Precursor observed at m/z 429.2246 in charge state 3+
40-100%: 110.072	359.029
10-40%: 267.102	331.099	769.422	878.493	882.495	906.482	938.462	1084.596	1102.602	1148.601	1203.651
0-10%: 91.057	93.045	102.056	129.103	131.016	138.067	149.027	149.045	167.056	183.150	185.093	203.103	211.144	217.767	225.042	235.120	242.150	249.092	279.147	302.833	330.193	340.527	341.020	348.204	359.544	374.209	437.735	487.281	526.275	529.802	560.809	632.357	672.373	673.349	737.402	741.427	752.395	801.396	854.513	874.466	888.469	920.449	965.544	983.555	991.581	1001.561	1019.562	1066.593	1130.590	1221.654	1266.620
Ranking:
  HPIHQRHITM[+15.9949] (confidence 0.99)
Modifications: oxidation on M10
Formula: C55H88N20O14S
Calculated mass: 1284.6510 Da
Error: +0.8 ppm
Intensity explained: 57%
Bond coverage: 9 of 9
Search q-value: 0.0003
Source protein: Spermatogenesis-associated protein 13 (SPATA13, Q96N96)
Residues whose order the peaks leave open: none
Peaks accounted for:
* 267.102 = y2 +TM[+15.9949]
* 673.349 = y5 +RHI
* 801.396 = y6 +Q
* 938.462 = y7 +H
* 526.275 = y8++ +I
* 1148.601 = y9 +P
* 235.120 = b2 +HP
* 348.204 = b3 +I
* 769.422 = b6 +HQR
* 906.482 = b7 +H
* 1019.562 = b8 +I
* 560.809 = b9++ +T
* 102.056 = y1-CH4SO
* 203.103 = y2-CH4SO
* 249.092 = y2-H2O
* 737.402 = y6-CH4SO
* 874.466 = y7-CH4SO
* 920.449 = y7-H2O
* 1084.596 = y9-CH4SO
* 1130.590 = y9-H2O
* 330.193 = b3-H2O
* 752.395 = b6-NH3
* 888.469 = b7-H2O
* 1001.561 = b8-H2O
* 1102.602 = b9-H2O
* 741.427 = a6
* 183.150 = internal PI-CO
* 211.144 = internal PI
* 110.072 = imm H

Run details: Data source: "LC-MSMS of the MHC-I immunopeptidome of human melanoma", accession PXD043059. In terms of species, the sample is from Homo sapiens. Sample details: extract: MHC class I immunoprecipitated peptides. The analysis was done without digesting the sample with a protease. Data were collected on orbitrap.